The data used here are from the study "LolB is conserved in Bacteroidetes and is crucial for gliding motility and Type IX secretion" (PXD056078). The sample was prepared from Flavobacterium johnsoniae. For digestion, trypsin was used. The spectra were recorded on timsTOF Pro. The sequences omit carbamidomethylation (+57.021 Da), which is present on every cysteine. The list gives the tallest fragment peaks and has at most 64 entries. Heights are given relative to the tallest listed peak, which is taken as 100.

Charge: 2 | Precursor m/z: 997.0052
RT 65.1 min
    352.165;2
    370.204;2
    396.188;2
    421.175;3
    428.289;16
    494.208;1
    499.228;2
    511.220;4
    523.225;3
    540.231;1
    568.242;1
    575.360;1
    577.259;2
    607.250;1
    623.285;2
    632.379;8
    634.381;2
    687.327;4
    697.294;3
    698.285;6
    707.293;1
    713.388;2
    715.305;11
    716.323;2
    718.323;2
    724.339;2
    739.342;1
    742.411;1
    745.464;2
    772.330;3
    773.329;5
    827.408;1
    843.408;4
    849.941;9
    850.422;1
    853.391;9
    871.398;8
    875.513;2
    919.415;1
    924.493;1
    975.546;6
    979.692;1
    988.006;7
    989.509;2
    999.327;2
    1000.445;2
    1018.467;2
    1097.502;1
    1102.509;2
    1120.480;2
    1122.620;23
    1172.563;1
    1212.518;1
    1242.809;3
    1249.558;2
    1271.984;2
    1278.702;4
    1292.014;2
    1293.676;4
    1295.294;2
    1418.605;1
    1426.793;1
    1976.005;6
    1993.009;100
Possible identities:
1. FFTDGFGVFTELGFPIAK (prob. 50%)
2. FFTDGFGVFTEIGFPIAK (prob. 50%)
Fragment annotation (first sequence):
1993.009 parent
1122.620 y10
428.289 y4
715.305 b6
853.391 b8-18
849.941 y16^2
871.398 b8
632.379 y6
988.006 parent-18^2
975.546 y9
1278.702 y12
511.220 b4
843.408 a8
421.175 int FTDG
772.330 b7
697.294 b6-18
1000.445 b9-18
745.464 y7
396.188 b3
1018.467 b9
713.388 y13^2
575.360 y5
568.242 b5